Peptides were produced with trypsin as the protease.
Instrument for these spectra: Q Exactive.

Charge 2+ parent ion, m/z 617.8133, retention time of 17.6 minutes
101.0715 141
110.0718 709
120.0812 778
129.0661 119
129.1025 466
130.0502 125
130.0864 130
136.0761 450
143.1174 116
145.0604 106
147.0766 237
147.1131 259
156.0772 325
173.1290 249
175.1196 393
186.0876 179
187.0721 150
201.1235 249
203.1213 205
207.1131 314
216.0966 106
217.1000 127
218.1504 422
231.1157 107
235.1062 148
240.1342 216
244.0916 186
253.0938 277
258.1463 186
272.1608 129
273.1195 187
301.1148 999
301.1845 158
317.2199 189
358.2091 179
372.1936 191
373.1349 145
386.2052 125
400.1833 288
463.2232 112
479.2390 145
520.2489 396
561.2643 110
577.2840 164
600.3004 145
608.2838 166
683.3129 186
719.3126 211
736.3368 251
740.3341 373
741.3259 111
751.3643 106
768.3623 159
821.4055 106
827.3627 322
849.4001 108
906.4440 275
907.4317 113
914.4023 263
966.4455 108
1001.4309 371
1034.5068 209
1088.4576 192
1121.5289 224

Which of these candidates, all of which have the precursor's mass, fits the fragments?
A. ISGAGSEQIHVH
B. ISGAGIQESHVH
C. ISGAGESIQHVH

Pick B, ISGAGIQESHVH. Ion types: b and y; matched: 8 for A, 11 for B and 8 for C.

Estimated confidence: 99%
Fragment assignments: 101.0715 immonium Q, 110.0718 immonium H, 156.0772 y1, 173.1290 a2, 186.0876 int. GAG, 201.1235 b2, 216.0966 int. SGA, 240.1342 b3-H2O, 258.1463 b3, 273.1195 int. SGAG, 358.2091 a5, 386.2052 b5, 479.2390 y4, 561.2643 y11 2+, 608.2838 y5, 719.3126 y6-NH3, 736.3368 y6, 906.4440 y8, 1034.5068 y10, 1121.5289 y11